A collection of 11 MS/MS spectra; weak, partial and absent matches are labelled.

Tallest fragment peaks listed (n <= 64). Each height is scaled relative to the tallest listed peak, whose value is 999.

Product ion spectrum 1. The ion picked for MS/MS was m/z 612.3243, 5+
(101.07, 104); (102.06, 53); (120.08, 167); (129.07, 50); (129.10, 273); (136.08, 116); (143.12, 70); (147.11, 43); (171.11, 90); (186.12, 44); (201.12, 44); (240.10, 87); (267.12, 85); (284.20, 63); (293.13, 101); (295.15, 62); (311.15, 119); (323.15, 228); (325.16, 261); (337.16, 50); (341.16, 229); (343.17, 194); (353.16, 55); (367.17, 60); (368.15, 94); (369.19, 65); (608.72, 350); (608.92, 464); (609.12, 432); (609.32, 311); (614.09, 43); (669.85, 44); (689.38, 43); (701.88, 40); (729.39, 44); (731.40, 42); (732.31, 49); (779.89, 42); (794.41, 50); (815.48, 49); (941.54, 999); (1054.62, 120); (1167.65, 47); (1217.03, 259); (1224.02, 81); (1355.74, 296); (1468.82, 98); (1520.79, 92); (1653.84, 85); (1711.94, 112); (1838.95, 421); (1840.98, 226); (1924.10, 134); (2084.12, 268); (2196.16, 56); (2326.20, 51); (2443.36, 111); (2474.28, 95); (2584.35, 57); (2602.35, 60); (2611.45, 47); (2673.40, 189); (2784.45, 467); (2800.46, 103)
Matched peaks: 101.07 (a(1)), 120.08 (immonium F), 129.10 (y(1)-H2O), 147.11 (y(1)), 240.10 (b(2)-NH3), 367.17 (b(3)-H2O), 608.72 (p-H2O^5+), 608.92 (p-NH3^5+), 609.12 (p-NH3^5+ iso1), 609.32 (p-NH3^5+ iso2), 669.85 (y(12)-NH3^2+), 1355.74 (y(12)), 1468.82 (y(13)), 1711.94 (y(15)), 1924.10 (y(17)), 2084.12 (y(18)), 2474.28 (y(21)), 2584.35 (y(22)-H2O), 2602.35 (y(22)), 2673.40 (y(23)), 2784.45 (y(24)-NH3)
Sequence: QQQAKFDQC(cam)VLDKLGWVRPDLGQLSK (probable)
Error: -0.5 ppm
Share of listed intensity explained: 44%
Cleavages seen: 9 of 25
Observed mass: 3056.585 Da
Stretches of unproven order: F6-Q8, V10-L11, D12-K13, G15-S25

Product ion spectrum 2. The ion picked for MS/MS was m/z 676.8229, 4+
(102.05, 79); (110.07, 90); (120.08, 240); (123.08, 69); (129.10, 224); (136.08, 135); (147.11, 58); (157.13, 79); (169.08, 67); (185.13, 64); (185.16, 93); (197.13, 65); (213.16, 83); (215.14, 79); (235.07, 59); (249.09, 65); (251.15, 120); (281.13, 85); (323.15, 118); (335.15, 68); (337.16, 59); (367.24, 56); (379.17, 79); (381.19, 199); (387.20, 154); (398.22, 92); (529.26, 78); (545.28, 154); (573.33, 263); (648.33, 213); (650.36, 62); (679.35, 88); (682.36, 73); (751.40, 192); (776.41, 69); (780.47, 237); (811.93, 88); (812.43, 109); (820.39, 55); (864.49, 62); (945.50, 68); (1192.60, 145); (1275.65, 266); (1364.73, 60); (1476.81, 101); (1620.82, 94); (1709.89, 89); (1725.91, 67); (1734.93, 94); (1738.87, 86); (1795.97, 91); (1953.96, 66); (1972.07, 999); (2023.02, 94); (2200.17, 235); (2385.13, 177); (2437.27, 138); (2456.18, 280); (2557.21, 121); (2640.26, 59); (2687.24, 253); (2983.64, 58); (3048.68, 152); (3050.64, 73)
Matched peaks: 120.08 (immonium F), 249.09 (b(2)), 650.36 (y(5)), 751.40 (y(6)), 864.49 (y(7)), 1738.87 (y(15)), 2385.13 (y(21)), 2456.18 (y(22)), 2557.21 (y(23))
Sequence: M(ox)TAMDNASKNASDMIDKLTLTFNR (favoured) / MTAM(ox)DNASKNASDMIDKLTLTFNR (outside chance)
The site of the modification is ambiguous.
Observed mass: 2703.262 Da

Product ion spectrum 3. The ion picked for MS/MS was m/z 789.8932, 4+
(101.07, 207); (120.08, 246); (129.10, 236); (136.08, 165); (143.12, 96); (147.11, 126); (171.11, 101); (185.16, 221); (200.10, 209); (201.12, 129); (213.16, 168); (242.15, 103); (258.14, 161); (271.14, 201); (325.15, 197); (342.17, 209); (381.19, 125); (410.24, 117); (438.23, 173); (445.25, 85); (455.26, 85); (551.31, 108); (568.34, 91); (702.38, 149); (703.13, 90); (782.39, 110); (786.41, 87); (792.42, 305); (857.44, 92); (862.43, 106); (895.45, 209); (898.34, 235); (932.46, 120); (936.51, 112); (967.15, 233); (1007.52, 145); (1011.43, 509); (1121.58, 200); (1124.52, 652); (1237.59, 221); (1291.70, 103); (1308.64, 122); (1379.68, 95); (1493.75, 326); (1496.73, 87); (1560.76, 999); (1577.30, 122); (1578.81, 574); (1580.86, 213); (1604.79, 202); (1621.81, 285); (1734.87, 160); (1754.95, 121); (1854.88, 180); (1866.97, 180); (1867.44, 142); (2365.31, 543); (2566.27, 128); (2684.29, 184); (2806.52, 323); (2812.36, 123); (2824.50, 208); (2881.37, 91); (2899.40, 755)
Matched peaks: 101.07 (immonium Q), 120.08 (immonium F), 129.10 (y(1)-H2O), 147.11 (y(1)), 258.14 (b(3)), 342.17 (int(QVN)), 862.43 (y(23)^3+), 895.45 (y(24)^3+), 936.51 (y(8)), 967.15 (y(26)^3+), 1121.58 (y(10)), 1291.70 (y(12)), 1493.75 (y(14)), 1496.73 (b(28)-H2O^2+), 1604.79 (y(15)-NH3), 1621.81 (y(15)), 1734.87 (y(16)), 2684.29 (y(24)), 2812.36 (y(25)), 2881.37 (y(26)-H2O), 2899.40 (y(26))
Sequence: SGLSQVNQHDIDQLQSDAVNAFGESLQKK (probable)
Error: -1.5 ppm
Share of listed intensity explained: 33%
Cleavages seen: 11 of 28
Observed mass: 3155.544 Da
Stretches of unproven order: S1-L3, N7-Q13, S16-D17, A18-V19, N20-A21, F22-K28

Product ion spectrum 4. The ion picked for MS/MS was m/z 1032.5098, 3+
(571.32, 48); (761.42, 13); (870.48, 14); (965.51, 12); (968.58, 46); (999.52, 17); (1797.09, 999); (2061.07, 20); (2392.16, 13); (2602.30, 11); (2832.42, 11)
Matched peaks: 571.32 (y(5)), 870.48 (y(7)), 999.52 (y(8))
Sequence: EVDEQMLAIQNKNSSYFVEWIPNNVK (uncertain)
Observed mass: 3094.508 Da

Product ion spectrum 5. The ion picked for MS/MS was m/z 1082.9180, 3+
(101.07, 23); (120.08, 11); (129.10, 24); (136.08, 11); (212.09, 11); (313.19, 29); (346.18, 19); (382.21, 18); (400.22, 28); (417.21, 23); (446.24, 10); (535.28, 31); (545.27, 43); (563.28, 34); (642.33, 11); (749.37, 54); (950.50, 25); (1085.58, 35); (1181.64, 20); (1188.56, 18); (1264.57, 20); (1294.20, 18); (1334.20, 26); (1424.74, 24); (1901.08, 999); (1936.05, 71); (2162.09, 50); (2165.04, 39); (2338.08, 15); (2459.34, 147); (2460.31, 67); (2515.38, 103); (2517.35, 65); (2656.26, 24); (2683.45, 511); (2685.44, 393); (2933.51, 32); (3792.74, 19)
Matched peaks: 101.07 (immonium Q), 136.08 (immonium Y), 313.19 (b(3)), 382.21 (b(4)-H2O), 400.22 (b(4)), 535.28 (a(5)), 545.27 (b(5)-H2O), 563.28 (b(5)), 642.33 (b(6)-H2O), 1181.64 (y(22)^2+), 1294.20 (y(25)^2+), 1334.20 (y(26)-NH3^2+), 1936.05 (y(18)), 2459.34 (y(23))
Sequence: LAQSYPAGPPTLDPINDLQLKDVAVVEGGLR (uncertain)
Observed mass: 3245.732 Da

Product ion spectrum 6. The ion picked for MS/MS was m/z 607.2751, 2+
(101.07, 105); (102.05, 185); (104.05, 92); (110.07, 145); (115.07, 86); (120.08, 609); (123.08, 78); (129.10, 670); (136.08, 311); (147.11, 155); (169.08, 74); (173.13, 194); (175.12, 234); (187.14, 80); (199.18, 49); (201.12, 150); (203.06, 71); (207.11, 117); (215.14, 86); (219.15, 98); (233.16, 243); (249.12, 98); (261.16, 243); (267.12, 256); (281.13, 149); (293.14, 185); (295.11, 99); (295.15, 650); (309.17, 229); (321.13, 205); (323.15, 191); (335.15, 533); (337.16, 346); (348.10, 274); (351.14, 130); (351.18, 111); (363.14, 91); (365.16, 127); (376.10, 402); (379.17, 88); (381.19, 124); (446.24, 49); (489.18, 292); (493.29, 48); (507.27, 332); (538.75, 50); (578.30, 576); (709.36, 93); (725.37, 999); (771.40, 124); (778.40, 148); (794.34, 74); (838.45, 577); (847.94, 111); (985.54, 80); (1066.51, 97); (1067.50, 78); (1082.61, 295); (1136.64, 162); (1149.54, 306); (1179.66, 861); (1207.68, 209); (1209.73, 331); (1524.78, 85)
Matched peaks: nothing assigned
Sequence: no confident match
Observed mass: 1212.536 Da

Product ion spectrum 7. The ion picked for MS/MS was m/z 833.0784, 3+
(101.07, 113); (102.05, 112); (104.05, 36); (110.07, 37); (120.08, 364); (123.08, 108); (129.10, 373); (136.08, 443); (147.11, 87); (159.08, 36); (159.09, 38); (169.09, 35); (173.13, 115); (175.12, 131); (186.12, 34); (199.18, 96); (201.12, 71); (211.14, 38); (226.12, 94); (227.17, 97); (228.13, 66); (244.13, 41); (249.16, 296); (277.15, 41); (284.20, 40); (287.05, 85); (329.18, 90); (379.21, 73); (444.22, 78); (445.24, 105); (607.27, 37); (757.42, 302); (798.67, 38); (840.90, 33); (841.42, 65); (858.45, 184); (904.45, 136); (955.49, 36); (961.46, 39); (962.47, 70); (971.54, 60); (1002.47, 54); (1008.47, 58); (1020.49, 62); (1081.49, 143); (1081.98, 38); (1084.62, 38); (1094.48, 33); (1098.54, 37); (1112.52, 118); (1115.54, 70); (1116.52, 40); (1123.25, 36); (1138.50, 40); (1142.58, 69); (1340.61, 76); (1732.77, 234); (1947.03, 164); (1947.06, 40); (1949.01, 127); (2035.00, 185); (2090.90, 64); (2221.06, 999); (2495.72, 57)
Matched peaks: nothing assigned
Sequence: not identified
Observed mass: 2496.213 Da

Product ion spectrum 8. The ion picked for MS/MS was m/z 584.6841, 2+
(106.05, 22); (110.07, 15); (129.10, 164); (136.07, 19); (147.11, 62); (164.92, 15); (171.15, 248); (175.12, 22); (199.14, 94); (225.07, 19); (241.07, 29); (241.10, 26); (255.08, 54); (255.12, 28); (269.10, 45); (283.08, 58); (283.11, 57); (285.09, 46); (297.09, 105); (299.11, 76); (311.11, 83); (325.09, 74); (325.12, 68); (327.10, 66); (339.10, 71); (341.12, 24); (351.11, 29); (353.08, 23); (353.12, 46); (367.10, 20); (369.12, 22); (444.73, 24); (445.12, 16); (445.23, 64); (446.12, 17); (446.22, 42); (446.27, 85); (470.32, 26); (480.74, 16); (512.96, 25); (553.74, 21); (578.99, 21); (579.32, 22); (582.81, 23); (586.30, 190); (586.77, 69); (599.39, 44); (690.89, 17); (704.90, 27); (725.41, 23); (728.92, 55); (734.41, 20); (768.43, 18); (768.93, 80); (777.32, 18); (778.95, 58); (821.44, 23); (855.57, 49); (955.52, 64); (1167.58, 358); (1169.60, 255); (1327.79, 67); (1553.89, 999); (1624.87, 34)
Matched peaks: nothing assigned
Sequence: unassigned
Observed mass: 1167.354 Da

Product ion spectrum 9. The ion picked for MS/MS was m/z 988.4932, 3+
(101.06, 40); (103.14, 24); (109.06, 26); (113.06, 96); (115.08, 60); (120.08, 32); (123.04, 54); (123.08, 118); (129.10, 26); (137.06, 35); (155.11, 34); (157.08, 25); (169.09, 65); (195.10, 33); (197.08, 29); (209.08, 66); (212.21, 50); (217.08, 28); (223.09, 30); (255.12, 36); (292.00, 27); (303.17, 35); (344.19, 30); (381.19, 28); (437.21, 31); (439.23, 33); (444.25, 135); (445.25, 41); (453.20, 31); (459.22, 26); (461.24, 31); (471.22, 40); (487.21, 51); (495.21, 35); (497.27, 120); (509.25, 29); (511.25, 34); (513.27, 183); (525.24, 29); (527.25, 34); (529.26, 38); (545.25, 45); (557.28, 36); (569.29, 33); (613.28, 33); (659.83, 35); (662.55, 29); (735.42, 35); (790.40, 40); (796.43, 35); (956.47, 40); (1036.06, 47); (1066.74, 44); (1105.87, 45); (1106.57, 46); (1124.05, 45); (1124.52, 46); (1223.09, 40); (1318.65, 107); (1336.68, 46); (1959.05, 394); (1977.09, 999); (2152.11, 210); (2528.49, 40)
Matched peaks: nothing assigned
Sequence: unassigned
Observed mass: 2962.458 Da

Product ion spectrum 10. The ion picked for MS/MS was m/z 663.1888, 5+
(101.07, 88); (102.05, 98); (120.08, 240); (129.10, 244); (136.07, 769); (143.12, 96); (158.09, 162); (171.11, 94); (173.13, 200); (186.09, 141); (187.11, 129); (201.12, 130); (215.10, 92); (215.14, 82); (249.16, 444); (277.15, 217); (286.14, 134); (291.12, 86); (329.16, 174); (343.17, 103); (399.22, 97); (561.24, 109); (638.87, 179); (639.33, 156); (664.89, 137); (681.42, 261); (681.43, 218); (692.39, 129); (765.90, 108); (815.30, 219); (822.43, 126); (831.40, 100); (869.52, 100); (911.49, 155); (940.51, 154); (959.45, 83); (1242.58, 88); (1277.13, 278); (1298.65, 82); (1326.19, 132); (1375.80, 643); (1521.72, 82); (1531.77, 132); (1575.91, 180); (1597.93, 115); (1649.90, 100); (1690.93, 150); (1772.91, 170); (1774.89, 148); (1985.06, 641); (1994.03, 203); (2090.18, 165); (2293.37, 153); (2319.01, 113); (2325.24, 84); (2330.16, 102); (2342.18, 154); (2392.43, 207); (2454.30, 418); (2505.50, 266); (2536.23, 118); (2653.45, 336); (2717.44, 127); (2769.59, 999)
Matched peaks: nothing assigned
Sequence: unidentified
Observed mass: 3310.908 Da

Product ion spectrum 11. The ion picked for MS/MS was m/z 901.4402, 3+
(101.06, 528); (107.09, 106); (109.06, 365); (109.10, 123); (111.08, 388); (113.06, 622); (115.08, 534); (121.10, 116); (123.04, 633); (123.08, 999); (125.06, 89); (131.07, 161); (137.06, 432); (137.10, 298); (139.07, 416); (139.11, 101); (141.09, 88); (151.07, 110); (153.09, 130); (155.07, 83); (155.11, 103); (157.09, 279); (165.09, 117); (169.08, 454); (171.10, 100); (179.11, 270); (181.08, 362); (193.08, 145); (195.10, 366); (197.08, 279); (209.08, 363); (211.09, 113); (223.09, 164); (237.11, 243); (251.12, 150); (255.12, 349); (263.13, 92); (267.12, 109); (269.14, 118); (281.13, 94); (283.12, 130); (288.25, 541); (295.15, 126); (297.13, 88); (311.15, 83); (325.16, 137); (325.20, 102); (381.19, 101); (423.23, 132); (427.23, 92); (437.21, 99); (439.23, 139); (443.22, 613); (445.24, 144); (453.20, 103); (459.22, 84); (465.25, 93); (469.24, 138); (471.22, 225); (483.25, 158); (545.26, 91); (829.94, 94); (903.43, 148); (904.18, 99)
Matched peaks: nothing assigned
Sequence: unassigned
Observed mass: 2701.299 Da

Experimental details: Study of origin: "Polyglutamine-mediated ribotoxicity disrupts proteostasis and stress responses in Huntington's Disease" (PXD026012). Species listed for the study: Homo sapiens and Mus musculus. The sample was digested using trypsin. Processing: isotope clusters collapsed and converted to charge 1; other peaks left as measured.